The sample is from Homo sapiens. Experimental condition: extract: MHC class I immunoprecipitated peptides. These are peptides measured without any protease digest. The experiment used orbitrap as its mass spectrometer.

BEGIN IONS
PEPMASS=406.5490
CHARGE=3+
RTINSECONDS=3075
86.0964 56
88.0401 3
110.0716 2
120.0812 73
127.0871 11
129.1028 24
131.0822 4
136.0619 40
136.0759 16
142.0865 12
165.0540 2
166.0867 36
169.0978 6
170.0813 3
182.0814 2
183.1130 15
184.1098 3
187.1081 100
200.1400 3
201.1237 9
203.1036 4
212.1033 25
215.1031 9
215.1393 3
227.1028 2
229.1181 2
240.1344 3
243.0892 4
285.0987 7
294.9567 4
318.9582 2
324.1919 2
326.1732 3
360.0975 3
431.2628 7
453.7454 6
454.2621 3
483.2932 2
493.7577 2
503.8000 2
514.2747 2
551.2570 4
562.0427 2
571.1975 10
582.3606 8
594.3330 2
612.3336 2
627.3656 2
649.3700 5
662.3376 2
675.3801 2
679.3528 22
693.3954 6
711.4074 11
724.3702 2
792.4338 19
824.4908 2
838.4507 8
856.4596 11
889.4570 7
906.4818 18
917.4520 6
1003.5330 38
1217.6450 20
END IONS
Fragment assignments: 166.0867 is y1, 551.2570 is y4, 679.3528 is y5, 792.4338 is y6, 906.4818 is y7, 453.7454 is y7^2, 1003.5330 is y8, 215.1031 is b2, 889.4570 is y7-NH3, 493.7577 is y8-NH3^2, 649.3700 is b6-H2O, 88.0401 is a1, 187.1081 is a2, 184.1098 is int. PN-CO, 212.1033 is int. PN, 514.2747 is int. KRND, 86.0964 is immonium L/I, 120.0812 is immonium F
Hits:
1. DVPNIKRNDF (secure, 99%)
Modifications: none
Chemical formula: C53H84N16O17
Theoretical neutral mass: 1216.6200 Da
Precursor mass error: +4.2 ppm
Intensity explained: 59%
Cleavages seen: 6 of 9
Neutral mass: 1216.625 Da
Order not fixed by the main ion series: D1-V2, R7-D9